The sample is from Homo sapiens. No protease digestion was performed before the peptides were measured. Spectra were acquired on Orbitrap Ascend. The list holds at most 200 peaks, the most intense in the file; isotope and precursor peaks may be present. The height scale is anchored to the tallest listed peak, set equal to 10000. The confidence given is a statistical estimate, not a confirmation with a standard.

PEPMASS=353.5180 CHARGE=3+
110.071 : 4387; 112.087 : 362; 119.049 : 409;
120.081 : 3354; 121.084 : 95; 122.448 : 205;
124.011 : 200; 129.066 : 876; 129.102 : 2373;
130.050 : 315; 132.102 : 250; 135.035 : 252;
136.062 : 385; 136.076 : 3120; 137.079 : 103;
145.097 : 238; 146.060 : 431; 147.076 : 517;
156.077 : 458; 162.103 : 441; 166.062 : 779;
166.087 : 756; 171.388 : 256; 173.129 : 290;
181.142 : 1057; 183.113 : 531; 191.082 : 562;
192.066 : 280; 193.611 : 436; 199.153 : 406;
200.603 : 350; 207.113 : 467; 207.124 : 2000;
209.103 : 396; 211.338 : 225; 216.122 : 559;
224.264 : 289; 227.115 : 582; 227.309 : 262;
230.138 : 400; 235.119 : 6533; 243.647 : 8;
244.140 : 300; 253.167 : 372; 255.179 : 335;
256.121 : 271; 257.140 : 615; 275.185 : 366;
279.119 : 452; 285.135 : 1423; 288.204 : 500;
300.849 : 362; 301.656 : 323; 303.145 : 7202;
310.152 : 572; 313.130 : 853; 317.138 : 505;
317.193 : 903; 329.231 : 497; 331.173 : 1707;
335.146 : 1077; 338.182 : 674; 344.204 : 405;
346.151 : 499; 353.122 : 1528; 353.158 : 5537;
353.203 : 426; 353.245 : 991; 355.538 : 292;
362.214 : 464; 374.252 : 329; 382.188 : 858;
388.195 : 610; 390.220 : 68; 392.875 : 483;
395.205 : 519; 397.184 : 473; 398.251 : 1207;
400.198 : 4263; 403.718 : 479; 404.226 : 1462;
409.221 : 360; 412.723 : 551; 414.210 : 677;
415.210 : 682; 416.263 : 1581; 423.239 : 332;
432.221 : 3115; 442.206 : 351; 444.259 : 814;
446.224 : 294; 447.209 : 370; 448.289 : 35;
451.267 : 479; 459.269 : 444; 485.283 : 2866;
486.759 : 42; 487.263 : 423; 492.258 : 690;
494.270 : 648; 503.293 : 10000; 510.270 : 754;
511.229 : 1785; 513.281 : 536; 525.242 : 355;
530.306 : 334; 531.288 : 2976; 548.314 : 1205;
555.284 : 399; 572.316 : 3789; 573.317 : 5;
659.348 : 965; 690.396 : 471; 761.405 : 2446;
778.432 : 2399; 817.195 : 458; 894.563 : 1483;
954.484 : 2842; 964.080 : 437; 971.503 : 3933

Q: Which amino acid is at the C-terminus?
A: Residue: phenylalanine (F).

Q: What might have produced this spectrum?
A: SSRTVQPHF
Confidence: confident

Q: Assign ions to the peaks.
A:
  110.071 Imm-H
  112.087 Imm-R-17
  120.081 Imm-F
  121.084 Imm-F M+1
  147.076 a2
  166.087 y1
  200.603 y3^2
  256.121 y4-17^2
  257.140 b5-18^2
  285.135 y2-18
  303.145 y2
  331.173 b3
  382.188 y3-18
  400.198 y3
  404.226 a4
  414.210 b4-18
  432.221 b4
  444.259 internal SRTV
  485.283 internal RTVQ
  503.293 a5
  511.229 y4-17
  513.281 b5-18
  531.288 b5
  659.348 b6
  954.484 y8-17
  971.503 y8